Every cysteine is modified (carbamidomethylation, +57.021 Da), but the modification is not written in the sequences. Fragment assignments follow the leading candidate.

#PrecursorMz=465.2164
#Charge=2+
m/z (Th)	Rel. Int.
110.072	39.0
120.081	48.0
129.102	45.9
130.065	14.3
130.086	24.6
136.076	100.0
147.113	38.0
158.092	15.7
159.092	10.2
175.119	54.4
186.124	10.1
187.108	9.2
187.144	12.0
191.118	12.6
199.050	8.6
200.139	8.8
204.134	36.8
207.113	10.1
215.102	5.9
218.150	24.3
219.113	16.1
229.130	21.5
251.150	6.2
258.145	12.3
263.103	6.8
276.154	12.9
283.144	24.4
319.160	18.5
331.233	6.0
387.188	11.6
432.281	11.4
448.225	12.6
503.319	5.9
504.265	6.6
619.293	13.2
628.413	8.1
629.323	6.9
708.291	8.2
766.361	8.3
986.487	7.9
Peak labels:
| m/z | ion |
|---|---|
| 120.081 | imm F |
| 129.102 | y1-H2O |
| 130.086 | y1-NH3 |
| 136.076 | imm Y |
| 147.113 | y1 |
| 258.145 | y2-H2O |
| 276.154 | y2 |
| 283.144 | a2 |
| 387.188 | y3-H2O |
| 504.265 | y4 |
| 619.293 | y5 |
| 766.361 | y6 |
Best match: YFDVEEK
Conf.: high
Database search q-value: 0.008 | Measured neutral mass: 928.418 Da

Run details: The study's record names Spodoptera frugiperda and Trichoplusia ni. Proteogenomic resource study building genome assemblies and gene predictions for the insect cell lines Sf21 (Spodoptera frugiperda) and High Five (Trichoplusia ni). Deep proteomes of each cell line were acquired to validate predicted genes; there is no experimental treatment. Protein digestion was performed with trypsin. The software merged each recognised isotope cluster into one peak at charge 1.